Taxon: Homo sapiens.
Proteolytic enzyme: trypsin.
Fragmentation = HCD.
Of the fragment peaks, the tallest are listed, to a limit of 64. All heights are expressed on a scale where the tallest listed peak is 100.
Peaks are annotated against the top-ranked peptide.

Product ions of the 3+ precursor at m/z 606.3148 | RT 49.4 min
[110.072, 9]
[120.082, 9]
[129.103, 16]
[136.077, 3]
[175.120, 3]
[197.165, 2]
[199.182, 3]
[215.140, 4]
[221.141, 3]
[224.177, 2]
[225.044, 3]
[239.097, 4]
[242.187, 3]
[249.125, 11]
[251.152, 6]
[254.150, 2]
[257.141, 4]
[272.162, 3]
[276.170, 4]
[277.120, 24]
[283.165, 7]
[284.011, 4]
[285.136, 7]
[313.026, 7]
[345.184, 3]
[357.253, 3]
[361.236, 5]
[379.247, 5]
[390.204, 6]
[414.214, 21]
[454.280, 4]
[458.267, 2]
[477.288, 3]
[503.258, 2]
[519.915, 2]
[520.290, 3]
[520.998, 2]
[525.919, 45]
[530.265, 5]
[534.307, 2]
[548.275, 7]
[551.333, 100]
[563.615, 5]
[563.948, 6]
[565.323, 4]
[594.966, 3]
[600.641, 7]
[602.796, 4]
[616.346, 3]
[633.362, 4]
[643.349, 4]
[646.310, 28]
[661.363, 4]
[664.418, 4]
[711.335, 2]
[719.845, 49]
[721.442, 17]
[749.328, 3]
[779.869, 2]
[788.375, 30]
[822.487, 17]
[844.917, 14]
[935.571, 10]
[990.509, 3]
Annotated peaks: y(1) +R at 175.120, y(4) +RFS at 565.323, y(4)^2+ at 283.165, y(6)^2+ +FD at 414.214, y(9)^2+ +VYD at 602.796, y(10)^2+ +S at 646.310, y(11)^2+ +F at 719.845, y(12)^2+ +H at 788.375, y(12)^3+ at 525.919, y(13)^2+ +L at 844.917, y(13)^3+ at 563.615, b(2) +KL at 242.187, b(3) +H at 379.247, b(8) at 990.509, y(11)-17^2+ at 711.335, b(2)-18 at 224.177, b(3)-18 at 361.236, parent-17^3+ at 600.641, Imm-H at 110.072, Imm-F at 120.082, Imm-Y at 136.077, y(13)^3+ iso1 at 563.948
Top hit: KLHFSVYDFDRFSR, confident, 99%
Mods: none
Formula: C85H121N23O22
Theoretical neutral mass: 1815.9057 Da
Mass error: +9.3 ppm
Intensity explained: 45%
Residues whose order the peaks leave open: V6-D8, F9-D10, R11-S13